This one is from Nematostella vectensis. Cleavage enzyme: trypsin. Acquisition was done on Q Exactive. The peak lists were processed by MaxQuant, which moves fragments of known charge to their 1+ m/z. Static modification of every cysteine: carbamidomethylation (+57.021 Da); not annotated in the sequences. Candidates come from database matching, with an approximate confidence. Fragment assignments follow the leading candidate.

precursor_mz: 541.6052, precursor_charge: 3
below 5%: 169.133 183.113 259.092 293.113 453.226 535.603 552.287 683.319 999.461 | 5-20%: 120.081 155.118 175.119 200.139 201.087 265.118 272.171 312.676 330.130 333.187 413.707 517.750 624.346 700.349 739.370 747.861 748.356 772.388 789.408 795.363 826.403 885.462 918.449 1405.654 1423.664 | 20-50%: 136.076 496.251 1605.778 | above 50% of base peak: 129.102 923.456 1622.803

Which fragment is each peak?
175.119 is y1+ +R, 333.187 is y3+ +SA, 496.251 is y4+ +Y, 624.346 is y5+ +K, 312.676 is y5++, 739.370 is y6+ +D, 826.403 is y7+ +S, 413.707 is y7++, 923.456 is y8+ +P, 1423.664 is y12+, 747.861 is y13++ +A, 200.139 is b2+ +KA, 700.349 is b6+, 999.461 is b9+ +PSD, 453.226 is y8-H2O++, 517.750 is y9-H2O++, 1405.654 is y12-H2O+, 183.113 is b2-NH3+, 683.319 is b6-NH3+, 535.603 is precursor-H2O+++, 1622.803 is precursor+, 201.087 is internal AE, 259.092 is internal EE, 330.130 is internal AEE, 136.076 is immonium Y

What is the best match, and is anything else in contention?
KAEELEPSDKYSAR - 99%

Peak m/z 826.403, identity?
That peak, m/z 826.403, is y7+: the last 7 residues (SDKYSAR), charge 1+.

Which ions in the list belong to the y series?
y1, y3, y4, y5, y6, y7, y8, y12 and y13.